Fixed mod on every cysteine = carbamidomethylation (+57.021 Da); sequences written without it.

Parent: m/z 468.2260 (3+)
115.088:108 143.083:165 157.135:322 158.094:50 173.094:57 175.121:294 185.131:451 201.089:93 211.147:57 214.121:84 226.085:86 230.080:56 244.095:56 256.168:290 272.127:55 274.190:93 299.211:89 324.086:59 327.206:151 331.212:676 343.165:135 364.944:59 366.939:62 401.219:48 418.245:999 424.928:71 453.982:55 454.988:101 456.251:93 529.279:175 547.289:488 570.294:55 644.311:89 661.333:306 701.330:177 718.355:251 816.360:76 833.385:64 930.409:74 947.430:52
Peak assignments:
175.121: y1
274.190: y2
331.212: y3
418.245: y4
547.289: y5
661.333: y6
718.355: y7
833.385: y8
947.430: y9
185.131: b2
256.168: b3
327.206: b4
456.251: b5
570.294: b6
158.094: y1-NH3
401.219: y4-NH3
529.279: y5-H2O
644.311: y6-NH3
701.330: y7-NH3
816.360: y8-NH3
930.409: y9-NH3
157.135: a2
299.211: a4
115.088: internal AA-CO
143.083: internal AA
173.094: internal AE-CO
201.089: internal AE
214.121: internal AAA
226.085: internal EN-H2O
230.080: internal NN[Deamidated]
244.095: internal EN
272.127: internal AAE
343.165: internal AAAE
Match: IAAAENN[Deamidated]GNESGVR
Confidence: very high, 99%
Molecular formula: C55H91N19O24
Calculated monoisotopic mass: 1401.6484 Da
Precursor mass error: +5.5 ppm
Matched intensity: 93%
Backbone bonds with an ion: 12 of 13
From protein: Interferon-induced helicase C domain-containing protein 1 (IFIH1, Q9BYX4)
Location: 152-165
Species: Homo sapiens
Order not fixed by the main ion series: I1-A2

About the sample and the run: The sample was taken from Homo sapiens. The enzyme used for digestion was trypsin. Fragmented by HCD.